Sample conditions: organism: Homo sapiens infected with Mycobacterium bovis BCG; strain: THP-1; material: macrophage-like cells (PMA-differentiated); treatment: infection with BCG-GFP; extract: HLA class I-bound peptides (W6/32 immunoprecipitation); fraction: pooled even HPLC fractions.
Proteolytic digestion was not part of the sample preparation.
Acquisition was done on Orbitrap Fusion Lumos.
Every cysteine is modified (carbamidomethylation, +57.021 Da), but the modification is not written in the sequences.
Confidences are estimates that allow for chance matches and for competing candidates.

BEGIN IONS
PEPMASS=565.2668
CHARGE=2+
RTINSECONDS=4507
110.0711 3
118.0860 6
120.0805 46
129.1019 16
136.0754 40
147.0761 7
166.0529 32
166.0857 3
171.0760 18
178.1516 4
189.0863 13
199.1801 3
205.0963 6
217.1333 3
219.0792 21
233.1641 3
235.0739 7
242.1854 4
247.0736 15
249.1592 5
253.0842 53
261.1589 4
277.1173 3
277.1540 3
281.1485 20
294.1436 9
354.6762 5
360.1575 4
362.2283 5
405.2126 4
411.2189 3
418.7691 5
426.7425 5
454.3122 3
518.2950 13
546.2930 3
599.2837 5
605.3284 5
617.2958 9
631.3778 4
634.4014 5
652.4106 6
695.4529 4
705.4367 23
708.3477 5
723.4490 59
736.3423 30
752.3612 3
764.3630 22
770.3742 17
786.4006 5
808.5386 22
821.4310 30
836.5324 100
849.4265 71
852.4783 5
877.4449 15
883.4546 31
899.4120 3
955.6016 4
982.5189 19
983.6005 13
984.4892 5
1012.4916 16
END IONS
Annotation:
166.0529  y1 +M(ox)
253.0842  y2 +S
770.3742  y6
883.4546  y7 +I
247.0736  b2 +DM
360.1575  b3 +I
617.2958  b5 +KE
764.3630  b6 +F
877.4449  b7 +I
189.0863  y2-CH4SO
235.0739  y2-H2O
752.3612  y6-H2O
599.2837  b5-H2O
219.0792  a2
405.2126  int. KEF
518.2950  int. IKEF
120.0805  Imm-F
Candidate: DMIKEFISM(ox) [very strong, 99%]
Modified residues: oxidation on M9; Theoretical neutral mass: 1128.5195 Da; Bonds covered: 6 of 8; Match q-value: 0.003; Protein: Peroxisomal ATPase PEX1 (PEX1, O43933); Residues: 694-702; Observed mass: 1128.519 Da; Order not fixed by the main ion series: D1-M2, K4-E5